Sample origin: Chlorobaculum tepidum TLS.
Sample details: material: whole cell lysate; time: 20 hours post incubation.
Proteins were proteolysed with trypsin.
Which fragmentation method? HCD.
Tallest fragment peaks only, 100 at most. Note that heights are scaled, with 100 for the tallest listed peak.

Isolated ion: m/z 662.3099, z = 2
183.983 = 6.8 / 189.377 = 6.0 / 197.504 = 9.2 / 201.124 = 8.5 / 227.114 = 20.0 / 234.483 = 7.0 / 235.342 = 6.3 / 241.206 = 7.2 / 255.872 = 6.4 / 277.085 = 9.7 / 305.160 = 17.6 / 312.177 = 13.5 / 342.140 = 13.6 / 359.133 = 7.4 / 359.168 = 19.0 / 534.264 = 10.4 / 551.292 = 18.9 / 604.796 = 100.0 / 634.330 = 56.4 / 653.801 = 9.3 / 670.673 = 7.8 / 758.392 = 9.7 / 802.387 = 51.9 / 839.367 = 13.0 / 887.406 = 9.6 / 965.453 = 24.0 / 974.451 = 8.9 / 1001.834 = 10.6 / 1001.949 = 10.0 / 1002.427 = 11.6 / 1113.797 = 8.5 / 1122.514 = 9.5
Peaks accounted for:
802.387	y6
965.453	y7
604.796	y9(2+)
359.168	b3
839.367	b7
1002.427	b8
305.160	y2-17
342.140	b3-17
653.801	precursor-17(2+)
Call: DSRYPGYYFR
Chance of being right: 0.99
Modifications: none
Chemical formula: C62H82N16O17
Mass error: +0.7 ppm
Cleavages seen: 5 of 9
From protein: Adenylylsulfate reductase, alpha subunit (apsA, Q8KE27)
Location: 610-619
Neutral mass: 1322.605 Da